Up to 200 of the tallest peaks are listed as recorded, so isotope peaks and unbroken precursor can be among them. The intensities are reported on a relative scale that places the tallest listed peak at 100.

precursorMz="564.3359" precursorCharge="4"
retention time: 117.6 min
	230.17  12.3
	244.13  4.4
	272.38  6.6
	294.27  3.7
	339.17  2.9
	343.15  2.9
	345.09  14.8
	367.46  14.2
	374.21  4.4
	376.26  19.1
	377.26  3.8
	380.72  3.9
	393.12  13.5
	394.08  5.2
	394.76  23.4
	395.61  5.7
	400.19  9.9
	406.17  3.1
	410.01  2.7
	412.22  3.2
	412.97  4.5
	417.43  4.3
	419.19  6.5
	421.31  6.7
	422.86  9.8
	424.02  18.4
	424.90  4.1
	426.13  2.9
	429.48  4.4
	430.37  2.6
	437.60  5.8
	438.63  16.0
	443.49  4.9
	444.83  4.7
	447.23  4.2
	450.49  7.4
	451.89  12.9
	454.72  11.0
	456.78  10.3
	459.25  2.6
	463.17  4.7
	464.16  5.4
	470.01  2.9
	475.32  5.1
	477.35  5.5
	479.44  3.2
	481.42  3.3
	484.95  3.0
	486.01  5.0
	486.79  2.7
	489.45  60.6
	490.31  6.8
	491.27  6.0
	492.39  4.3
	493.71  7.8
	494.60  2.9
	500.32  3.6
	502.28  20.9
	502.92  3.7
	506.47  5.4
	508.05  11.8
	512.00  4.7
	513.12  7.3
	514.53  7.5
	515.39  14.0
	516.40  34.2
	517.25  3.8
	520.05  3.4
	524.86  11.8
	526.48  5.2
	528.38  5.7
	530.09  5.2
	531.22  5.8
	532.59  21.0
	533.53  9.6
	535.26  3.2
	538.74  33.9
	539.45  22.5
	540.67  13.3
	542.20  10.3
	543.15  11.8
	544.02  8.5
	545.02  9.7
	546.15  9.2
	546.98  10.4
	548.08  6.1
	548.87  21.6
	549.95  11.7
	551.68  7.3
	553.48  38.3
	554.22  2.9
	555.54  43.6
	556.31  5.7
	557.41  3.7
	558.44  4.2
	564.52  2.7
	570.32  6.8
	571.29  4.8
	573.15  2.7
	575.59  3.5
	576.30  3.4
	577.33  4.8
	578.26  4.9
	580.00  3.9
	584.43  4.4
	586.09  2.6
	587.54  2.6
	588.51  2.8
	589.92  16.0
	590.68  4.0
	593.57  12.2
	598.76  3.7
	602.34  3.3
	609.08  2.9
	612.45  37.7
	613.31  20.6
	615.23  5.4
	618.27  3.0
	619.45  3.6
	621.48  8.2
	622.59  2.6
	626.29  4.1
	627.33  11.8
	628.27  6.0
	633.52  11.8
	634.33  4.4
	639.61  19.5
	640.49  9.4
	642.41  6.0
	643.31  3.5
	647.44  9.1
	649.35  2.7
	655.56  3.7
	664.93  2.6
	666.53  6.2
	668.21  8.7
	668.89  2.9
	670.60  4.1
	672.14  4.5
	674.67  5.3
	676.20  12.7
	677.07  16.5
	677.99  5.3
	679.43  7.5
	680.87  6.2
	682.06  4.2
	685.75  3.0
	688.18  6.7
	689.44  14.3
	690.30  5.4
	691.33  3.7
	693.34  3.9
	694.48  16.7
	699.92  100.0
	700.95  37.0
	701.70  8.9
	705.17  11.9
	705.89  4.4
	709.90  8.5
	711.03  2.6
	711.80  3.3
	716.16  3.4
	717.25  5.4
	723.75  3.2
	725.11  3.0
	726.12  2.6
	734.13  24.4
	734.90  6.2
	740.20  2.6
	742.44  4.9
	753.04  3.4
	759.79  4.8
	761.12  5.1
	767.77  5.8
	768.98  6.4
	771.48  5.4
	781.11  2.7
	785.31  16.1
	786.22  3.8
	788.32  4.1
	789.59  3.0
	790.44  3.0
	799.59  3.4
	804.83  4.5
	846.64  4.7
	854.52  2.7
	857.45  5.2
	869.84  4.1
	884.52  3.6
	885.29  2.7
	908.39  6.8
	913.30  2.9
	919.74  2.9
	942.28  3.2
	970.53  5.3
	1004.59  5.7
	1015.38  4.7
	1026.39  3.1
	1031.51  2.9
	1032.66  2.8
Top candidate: [TMT6plex]-RTTAENEFVMLK[TMT6plex]K[TMT6plex] (confident, 99%)
Modified residues: a TMT 6/10/11-plex tag on the N-terminus, a TMT 6/10/11-plex tag on K12 and a TMT 6/10/11-plex tag on K13; Error: +0.9 ppm; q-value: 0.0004; Observed mass: 2253.314 Da
Assigned peaks:
  367.46 y2^2
  376.26 y1
  377.26 y1 isotope
  394.76 b5^2
  424.02 y3^2
  451.89 b6^2 or y7^3
  489.45 y4^2
  516.40 b7^2
  538.74 y5^2
  589.92 b8^2
  612.45 y6^2
  639.61 b9^2
  677.07 y7^2
  705.17 b10^2
  734.13 y8^2
  846.64 y3
  1031.51 b7

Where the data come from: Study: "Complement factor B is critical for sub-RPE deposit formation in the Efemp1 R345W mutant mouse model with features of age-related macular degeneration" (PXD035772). Sample source (organism): Mus musculus. Proteolytic enzyme: trypsin. The fragmentation method was CID, and the measurements were made on Orbitrap Fusion Lumos. MS2 resolution: low (0.5 m/z tolerance).